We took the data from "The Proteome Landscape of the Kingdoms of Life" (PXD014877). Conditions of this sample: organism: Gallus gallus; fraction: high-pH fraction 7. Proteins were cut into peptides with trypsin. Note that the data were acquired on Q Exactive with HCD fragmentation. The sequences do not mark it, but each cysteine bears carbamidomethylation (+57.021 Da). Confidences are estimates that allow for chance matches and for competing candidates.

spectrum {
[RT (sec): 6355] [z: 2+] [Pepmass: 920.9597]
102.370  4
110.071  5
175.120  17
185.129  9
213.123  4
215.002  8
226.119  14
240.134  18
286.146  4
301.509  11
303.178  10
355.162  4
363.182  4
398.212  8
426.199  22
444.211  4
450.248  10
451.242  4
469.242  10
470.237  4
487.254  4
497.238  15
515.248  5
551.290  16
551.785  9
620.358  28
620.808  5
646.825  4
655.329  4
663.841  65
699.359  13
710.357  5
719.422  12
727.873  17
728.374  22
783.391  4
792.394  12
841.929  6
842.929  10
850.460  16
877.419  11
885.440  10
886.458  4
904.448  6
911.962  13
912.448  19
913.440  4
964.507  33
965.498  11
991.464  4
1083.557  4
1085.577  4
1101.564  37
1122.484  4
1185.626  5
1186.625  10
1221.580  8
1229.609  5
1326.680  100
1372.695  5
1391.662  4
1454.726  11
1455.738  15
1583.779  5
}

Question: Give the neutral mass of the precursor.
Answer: Mass (neutral) 1839.905 Da, computed as (m/z − 1.00728) × 2.

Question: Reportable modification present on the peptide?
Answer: The answer is no.

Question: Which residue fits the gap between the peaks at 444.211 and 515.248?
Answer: Between the peaks lies a gap of 71.037, matching alanine (A), for which the residue mass is 71.037.

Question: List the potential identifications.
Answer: {"ASVEGAPQHNMVGLFQR": "99%"}

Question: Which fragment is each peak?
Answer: y1+ (175.12), y2+ (303.18), y3+ (450.25), y5+ (620.36), y6+ (719.42), y7+ (850.46), y8+ (964.51), y9+ (1101.56), y9++ (551.29), y11+ (1326.68), y11++ (663.84), y12++ (699.36), y13+ (1454.73), y13++ (727.87), y14+ (1583.78), y14++ (792.39), y15++ (841.93), y16++ (885.44), b5+ (444.21), b6+ (515.25), b9+ (877.42), b10+ (991.46), b12+ (1221.58), y11-NH3++ (655.33), y14-H2O++ (783.39), b3-H2O+ (240.13), b5-H2O+ (426.20), b6-H2O+ (497.24), a6+ (487.25), precursor-H2O++ (911.96), precursor-NH3++ (912.45), internal PQ (226.12), internal EGAP (355.16), immonium H (110.07), y13++ isotope (728.37), y13+ isotope (1455.74)

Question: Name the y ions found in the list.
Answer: y1, y2, y3, y5, y6, y7, y8, y9, y11, y12, y13, y14, y15 and y16.

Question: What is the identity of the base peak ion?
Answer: The ion observed at m/z 1326.680 is y11+. It represents the last 11 residues (PQHNMVGLFQR), charge 1+.

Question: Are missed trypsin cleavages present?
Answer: None.

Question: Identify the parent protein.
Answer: Solute carrier family 25 member 24 (SLC25A24, A0A3Q2TTG3, Gallus gallus), residues 417 to 433.